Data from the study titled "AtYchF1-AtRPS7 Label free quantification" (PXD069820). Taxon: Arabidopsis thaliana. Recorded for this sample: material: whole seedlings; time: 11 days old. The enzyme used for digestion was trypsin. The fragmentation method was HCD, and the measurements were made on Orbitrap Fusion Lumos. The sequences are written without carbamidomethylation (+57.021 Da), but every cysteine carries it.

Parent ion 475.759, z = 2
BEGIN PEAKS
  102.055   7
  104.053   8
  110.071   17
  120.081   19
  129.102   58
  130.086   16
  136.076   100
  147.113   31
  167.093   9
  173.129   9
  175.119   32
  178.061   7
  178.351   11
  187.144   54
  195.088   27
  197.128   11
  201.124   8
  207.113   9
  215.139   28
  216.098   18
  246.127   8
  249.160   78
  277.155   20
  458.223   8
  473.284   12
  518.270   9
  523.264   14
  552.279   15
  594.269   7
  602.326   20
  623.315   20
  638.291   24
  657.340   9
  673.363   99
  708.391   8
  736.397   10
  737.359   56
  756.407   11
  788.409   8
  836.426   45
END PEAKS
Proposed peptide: IYAENAIR picked at isotope +1
Match confidence: very likely, 85%
Could also be: -
Modifications: none; Calculated monoisotopic mass: 948.5029 Da; Share of listed intensity explained: 43%; Neutral mass: 949.503 Da (M+1 peak)
Fragment assignments: {"E immonium": 102.055, "Y immonium": 136.076, "y1": 175.119, "a2": 249.160, "b2": 277.155, "y4": 473.284, "y5": 602.326, "y6": 673.363, "y7": 836.426}